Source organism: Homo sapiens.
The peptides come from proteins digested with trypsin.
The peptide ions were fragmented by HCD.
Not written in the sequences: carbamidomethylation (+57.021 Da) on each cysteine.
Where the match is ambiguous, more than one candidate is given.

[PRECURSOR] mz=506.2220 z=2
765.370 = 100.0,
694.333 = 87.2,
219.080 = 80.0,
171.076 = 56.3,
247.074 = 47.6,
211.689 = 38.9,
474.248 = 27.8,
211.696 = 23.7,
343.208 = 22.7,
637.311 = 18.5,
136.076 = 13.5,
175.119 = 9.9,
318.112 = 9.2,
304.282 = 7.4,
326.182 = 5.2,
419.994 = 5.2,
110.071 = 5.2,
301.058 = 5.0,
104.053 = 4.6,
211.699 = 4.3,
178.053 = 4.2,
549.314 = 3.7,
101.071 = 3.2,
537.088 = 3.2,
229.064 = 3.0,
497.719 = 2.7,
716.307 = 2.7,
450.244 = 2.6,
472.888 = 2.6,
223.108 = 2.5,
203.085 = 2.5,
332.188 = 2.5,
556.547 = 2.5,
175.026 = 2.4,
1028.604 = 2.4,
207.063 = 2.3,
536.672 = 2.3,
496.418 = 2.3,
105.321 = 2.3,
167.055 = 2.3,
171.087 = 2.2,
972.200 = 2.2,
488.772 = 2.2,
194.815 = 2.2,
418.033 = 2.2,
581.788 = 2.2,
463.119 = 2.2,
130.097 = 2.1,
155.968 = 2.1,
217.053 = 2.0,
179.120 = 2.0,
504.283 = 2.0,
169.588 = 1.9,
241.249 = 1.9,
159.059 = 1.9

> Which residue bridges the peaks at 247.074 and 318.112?
Gap 71.038: alanine (A), residue mass 71.037.

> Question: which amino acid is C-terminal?
Arginine (R).

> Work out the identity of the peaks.
imm(M) = 104.053; imm(Y) = 136.076; y(1) = 175.119; internal MA = 203.085; a(2) = 219.080; b(2)-H2O = 229.064; b(2) = 247.074; b(3) = 318.112; y(3)-NH3 = 326.182; y(3) = 343.208; y(4) = 474.248; y(5) = 637.311; y(6) = 694.333; y(7) = 765.370

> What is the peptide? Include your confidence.
DMAGYMPAR [99%]

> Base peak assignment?
What appears at m/z 765.370 is y(7), namely the last 7 residues (AGYMPAR), charge 1+.

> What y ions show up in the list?
y1, y3, y4, y5, y6 and y7.

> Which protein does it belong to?
Transcriptional adapter 2-alpha (TADA2A, O75478), residues 164 to 172.